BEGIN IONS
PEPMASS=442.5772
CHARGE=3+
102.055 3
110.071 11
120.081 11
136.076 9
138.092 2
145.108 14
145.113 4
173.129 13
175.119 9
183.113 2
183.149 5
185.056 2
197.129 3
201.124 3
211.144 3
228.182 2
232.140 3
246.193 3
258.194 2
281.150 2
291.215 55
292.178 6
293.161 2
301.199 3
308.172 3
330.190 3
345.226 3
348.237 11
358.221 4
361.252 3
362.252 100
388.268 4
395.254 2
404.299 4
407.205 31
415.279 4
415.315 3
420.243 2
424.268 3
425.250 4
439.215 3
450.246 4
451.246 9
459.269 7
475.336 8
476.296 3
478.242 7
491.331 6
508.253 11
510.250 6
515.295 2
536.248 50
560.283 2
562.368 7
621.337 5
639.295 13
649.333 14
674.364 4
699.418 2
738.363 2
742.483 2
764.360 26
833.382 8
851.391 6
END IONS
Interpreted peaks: 362.252 y2+; 291.215 y1+; 536.248 b3+; 407.205 b2+; 764.360 b5+; 145.108 cleaved tag; 649.333 b4+; 173.129 int SI-CO; 508.253 a3+; 120.081 immonium F; 475.336 y3+; 833.382 b6-H2O+; 562.368 y4+; 292.178 b1+; 851.391 b6+; 621.337 a4+; 345.226 y2-NH3+; 102.055 immonium E; 201.124 int SI; 183.113 int SI-H2O
Candidates:
1. [iTRAQ4plex]-FDELDSIAK[iTRAQ4plex] - very high
Modifications: an iTRAQ 4-plex tag on the N-terminus and an iTRAQ 4-plex tag on K9 | Elemental formula: C54[13C]6H96N12[15N]2O19 | Theoretical neutral mass: 1324.7118 Da | Precursor error: -1.5 ppm | Cleavages seen: 8 of 8 | Species: Mus musculus | Precursor neutral mass: 1324.710 Da | Order not shown by the fragments: none

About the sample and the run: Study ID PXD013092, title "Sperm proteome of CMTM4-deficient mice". Sampled organism(s): Mus musculus. Sample conditions: material: sperm; itraq mix: Cmtm4 knockout and wild type. Cleaved with trypsin. The spectra were recorded on Q Exactive.